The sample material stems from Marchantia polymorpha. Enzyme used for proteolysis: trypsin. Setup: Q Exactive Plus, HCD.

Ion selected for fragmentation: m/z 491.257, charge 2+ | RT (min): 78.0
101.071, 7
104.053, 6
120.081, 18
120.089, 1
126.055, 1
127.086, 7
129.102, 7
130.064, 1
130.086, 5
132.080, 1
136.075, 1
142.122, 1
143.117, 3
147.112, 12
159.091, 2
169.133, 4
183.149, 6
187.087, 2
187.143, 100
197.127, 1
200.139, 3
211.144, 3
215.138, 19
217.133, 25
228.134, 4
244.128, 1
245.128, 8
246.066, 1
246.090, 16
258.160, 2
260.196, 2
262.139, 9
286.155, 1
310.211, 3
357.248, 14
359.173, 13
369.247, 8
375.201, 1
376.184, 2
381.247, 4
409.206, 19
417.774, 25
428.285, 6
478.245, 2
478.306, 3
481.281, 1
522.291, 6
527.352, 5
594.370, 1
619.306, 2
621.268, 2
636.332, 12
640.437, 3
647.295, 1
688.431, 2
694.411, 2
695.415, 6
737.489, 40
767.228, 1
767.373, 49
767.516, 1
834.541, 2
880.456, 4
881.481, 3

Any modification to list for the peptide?
Nope.

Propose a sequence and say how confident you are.
* TLMNIFDK (near certain, 99%)

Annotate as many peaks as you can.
[(147.11, "y1"), (262.14, "y2"), (409.21, "y3"), (522.29, "y4"), (636.33, "y5"), (767.37, "y6"), (880.46, "y7"), (215.14, "b2"), (129.10, "y1-H2O"), (130.09, "y1-NH3"), (244.13, "y2-H2O"), (619.31, "y5-NH3"), (197.13, "b2-H2O"), (187.14, "a2"), (200.14, "int NI-CO"), (228.13, "int NI"), (246.09, "int MN"), (359.17, "int LMN"), (375.20, "int NIF"), (376.18, "int IFD"), (104.05, "Imm-M"), (120.08, "Imm-F")]
Another precursor seems to contribute: FPPIVAPIK (2+, m/z 491.31): b2 245.13, y2 260.20, y3 357.25, y4 428.29, y5 527.35, y6 640.44, y7 737.49, y8 834.54